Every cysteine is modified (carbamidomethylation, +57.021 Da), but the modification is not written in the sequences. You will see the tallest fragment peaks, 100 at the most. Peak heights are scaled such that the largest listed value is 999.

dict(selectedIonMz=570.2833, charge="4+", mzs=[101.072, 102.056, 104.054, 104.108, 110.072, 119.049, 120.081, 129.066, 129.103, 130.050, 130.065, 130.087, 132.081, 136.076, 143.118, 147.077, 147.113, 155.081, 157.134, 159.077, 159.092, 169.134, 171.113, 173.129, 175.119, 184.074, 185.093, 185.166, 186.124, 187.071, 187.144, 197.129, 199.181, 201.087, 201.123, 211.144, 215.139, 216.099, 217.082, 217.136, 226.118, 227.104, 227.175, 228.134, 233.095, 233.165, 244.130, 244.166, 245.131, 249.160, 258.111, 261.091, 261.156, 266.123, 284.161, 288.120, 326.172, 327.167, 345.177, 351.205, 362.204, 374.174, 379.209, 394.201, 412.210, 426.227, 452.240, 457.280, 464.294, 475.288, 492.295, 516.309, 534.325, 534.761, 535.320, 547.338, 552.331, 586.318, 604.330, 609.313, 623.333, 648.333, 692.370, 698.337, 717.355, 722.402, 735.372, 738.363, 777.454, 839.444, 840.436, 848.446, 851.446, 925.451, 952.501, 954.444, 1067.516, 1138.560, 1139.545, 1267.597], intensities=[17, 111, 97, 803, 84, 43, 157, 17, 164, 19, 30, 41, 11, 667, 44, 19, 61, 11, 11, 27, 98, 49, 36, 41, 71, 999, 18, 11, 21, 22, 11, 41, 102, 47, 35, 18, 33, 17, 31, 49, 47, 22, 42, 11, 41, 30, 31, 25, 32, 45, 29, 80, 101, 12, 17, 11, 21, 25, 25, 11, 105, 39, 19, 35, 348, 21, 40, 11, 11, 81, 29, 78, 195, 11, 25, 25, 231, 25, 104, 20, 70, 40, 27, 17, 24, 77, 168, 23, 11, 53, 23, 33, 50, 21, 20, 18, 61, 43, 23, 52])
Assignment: ILQHMVETDAEYIMELTNK
Reliability: confident
Alternative assignments: none found
Formula: C99H160N24O33S2
Share of listed intensity explained: 36%
Bonds covered: 16 of 18
Protein match: UTP--glucose-1-phosphate uridylyltransferase (NCU02797, Q7SEL5)
Location: 275-293
Stretches of unproven order: Q3-H4
Explained peaks:
147.113	y1
261.156	y2
362.204	y3
475.288	y4
604.330	y5
735.372	y6
848.446	y7
227.175	b2
492.295	b4
623.333	b5
722.402	b6
851.446	b7
426.227	b7++
952.501	b8
1067.516	b9
1138.560	b10
1267.597	b11
129.103	y1-H2O
130.087	y1-NH3
244.130	y2-NH3
345.177	y3-NH3
457.280	y4-H2O
586.318	y5-H2O
717.355	y6-H2O
199.181	a2
288.120	internal TDA
374.174	internal IME
379.209	internal LQH
101.072	immonium Q
102.056	immonium E
104.054	immonium M
110.072	immonium H
136.076	immonium Y

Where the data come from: Material from Neurospora crassa was analysed. Proteolytic enzyme: trypsin. Measurements were performed with Q Exactive as the instrument.